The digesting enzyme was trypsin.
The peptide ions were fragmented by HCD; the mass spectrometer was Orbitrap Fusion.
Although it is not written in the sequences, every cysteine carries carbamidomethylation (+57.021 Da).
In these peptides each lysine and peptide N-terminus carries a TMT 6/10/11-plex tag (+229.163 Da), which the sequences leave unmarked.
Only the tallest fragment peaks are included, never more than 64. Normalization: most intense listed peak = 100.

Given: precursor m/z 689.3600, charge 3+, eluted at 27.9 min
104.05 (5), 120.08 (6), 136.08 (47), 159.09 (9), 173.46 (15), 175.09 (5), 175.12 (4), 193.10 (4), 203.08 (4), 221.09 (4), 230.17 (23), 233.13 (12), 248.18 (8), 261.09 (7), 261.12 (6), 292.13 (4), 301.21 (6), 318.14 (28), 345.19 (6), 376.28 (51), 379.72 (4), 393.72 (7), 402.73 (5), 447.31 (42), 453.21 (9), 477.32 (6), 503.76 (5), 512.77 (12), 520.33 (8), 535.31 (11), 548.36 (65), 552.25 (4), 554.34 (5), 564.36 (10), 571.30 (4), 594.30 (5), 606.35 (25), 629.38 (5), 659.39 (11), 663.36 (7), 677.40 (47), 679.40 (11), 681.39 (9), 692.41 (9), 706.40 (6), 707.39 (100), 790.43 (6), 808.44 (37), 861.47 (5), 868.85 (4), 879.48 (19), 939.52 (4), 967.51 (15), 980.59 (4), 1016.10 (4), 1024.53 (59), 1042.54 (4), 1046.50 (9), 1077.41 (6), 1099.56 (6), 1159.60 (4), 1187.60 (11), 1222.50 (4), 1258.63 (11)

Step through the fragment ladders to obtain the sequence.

The uncharged mass of the precursor at m/z 689.3600 (3+) is 2065.058 Da.

y ladder, starting at 19.018 for water plus a proton, read from the C-terminus:
y1 376.28: +357.26 = K(+229.16)
y2 447.31: +71.03 = A
y3 548.36: +101.05 = T
y4 677.40: +129.04 = E
y5 808.44: +131.04 = M
y6 879.48: +71.04 = A
y7 1042.54: +163.06 = Y
y8 1099.56: +57.02 = G
Step from the final y ion to the whole peptide (MH+): 966.51 = a stretch of undetermined residues

From a start of one proton (1.007), the b ions read from the N-terminal end:
b1 301.21: +300.20 = A with the terminal +229.16
b3 535.31: +234.10 = a gap that could be A + Y, or F + S, or H + P
b4 606.35: +71.04 = A
b5 707.39: +101.04 = T
b7 967.51: +260.12 = a gap that could be L/I + M(+15.99), or P + Y
b8 1024.53: +57.02 = G
b9 1187.60: +163.07 = Y
b10 1258.63: +71.03 = A

What the steps support is A<gap 234.10>AT<gap 260.12>GYAMETAK; they leave the rest open.

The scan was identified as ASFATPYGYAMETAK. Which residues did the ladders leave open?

- SF: calculated 234.100, observed 234.10
- PY: calculated 260.116, observed 260.12
Total: 2065.060 Da calculated, 2065.058 Da from the precursor.

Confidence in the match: firm
Fragment ions: 104.05 [imm M], 120.08 [imm F], 136.08 [imm Y], 175.09 [internal AM-CO], 193.10 [internal YG-CO], 203.08 [internal AM], 221.09 [internal YG], 230.17 [intact tag], 233.13 [internal PY-CO], 261.09 [internal ME], 261.12 [internal PY], 292.13 [internal GYA], 301.21 [b1], 318.14 [internal PYG], 376.28 [y1], 447.31 [y2], 512.77 [y7-H2O++], 535.31 [b3], 548.36 [y3], 552.25 [internal PYGYA], 606.35 [b4], 659.39 [y4-H2O], 677.40 [y4], 679.40 [a5], 707.39 [b5], 790.43 [y5-H2O], 808.44 [y5], 861.47 [y6-H2O], 879.48 [y6], 939.52 [a7], 967.51 [b7], 1024.53 [b8], 1042.54 [y7], 1099.56 [y8], 1159.60 [a9], 1187.60 [b9], 1258.63 [b10]